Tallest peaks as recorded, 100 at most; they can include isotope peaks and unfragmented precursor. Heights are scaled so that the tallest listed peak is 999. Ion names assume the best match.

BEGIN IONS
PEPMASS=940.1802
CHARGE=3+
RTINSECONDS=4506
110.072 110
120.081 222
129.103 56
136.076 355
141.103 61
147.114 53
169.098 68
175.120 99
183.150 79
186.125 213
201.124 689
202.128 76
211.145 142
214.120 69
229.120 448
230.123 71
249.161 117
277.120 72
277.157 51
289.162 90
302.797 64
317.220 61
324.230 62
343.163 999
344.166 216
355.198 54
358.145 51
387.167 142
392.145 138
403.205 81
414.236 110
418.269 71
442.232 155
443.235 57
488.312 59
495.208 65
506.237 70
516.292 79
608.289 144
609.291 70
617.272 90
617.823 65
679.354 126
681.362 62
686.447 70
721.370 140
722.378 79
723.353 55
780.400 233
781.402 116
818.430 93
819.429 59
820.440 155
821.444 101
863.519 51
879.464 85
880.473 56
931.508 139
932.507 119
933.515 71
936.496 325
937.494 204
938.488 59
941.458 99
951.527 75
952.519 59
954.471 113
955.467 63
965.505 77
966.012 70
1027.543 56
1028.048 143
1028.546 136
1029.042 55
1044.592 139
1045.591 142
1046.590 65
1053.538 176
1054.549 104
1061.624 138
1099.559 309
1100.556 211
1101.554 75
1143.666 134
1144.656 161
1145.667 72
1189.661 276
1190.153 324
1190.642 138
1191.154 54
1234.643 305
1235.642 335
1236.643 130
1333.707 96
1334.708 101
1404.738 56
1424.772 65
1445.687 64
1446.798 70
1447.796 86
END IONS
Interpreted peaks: y1 +K (147.114); y3 +GL (317.220); y4 +T (418.269); y9 (951.527); y12 +PAD (1234.643); y12++ (617.823); y13 +V (1333.707); y14 +I (1446.798); y19++ (1027.543); b2 +DI (229.120); b3 +N (343.163); b4 +V (442.232); y1-H2O (129.103); a2 (201.124); a4 (414.236); int. PLL (324.230); int. PME (358.145); int. PMEH (495.208); int. PMEHL (608.289); int. PMEHLI (721.370); immonium H (110.072); a2 M+1 (202.128); b2 M+1 (230.123); b3 M+1 (344.166); b4 M+1 (443.235); int. PMEHL M+1 (609.291); int. PMEHLI M+1 (722.378); y12 M+1 (1235.642); y12 M+2 (1236.643); y13 M+1 (1334.708); y14 M+1 (1447.796)
Best hit: DINVPLLPMEHLIVPADTSMTLTGLK
Confidence: firm, 99%
Share of listed intensity explained: 39%
Cleavages seen: 11 of 25
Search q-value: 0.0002
Order not shown by the fragments: D1-I2, P5-L7, P8-L12, P15-D17, T18-L22, G24-L25
Another precursor seems to contribute: GLSHPFSIDVFEDYIYGVTYINNR [z=3] - y1 (175.120); y2 (289.162); y3 (403.205); y4 (516.292); y5 (679.354); y6 (780.400); y8 (936.496); b9 (954.471); b10 (1053.538); y9 (1099.559)

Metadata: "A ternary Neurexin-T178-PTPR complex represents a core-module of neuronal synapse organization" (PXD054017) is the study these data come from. Species in the dataset: Mus musculus and Rattus norvegicus. Multi-epitope affinity purifications with many antibodies against synaptic proteins, using solubilized mouse brain membranes, were analysed by label-free MS to map trans-synaptic protein networks; IgG and target-knockout APs serve as negative controls. Knockdown of the tetraspanin T178B in cultured neurons tested its role in the Neurexin-T178-PTPR core module. Protease for the digest: trypsin. Tandem mass spectra were obtained by HCD.